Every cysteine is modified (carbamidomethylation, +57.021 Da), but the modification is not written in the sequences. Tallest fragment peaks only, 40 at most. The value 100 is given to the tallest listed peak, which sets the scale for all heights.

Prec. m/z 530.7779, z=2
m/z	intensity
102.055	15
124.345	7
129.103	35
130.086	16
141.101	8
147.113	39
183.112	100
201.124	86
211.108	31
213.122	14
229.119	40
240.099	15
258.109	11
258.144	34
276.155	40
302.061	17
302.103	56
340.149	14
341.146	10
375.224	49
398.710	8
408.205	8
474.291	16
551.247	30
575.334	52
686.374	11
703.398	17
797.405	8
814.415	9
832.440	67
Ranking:
1. EVEQTVVEK, probability 99%
Error: -3.4 ppm
Explained intensity: 68%
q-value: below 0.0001
Interpreted peaks: y(1)+ +K at 147.113 | y(2)+ +E at 276.155 | y(3)+ +V at 375.224 | y(4)+ +V at 474.291 | y(5)+ +T at 575.334 | y(6)+ +Q at 703.398 | y(7)+ +E at 832.440 | b(2)+ +EV at 229.119 | y(1)-H2O+ at 129.103 | y(1)-NH3+ at 130.086 | y(2)-H2O+ at 258.144 | y(6)-NH3+ at 686.374 | b(2)-H2O+ at 211.108 | b(3)-H2O+ at 340.149 | a(1)+ at 102.055 | a(2)+ at 201.124 | EQ-H2O internal at 240.099 | EQ internal at 258.109

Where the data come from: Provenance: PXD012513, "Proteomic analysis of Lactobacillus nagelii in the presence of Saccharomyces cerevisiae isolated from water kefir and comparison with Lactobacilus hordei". Digestion was done with trypsin. Instrument: Q Exactive HF, HCD.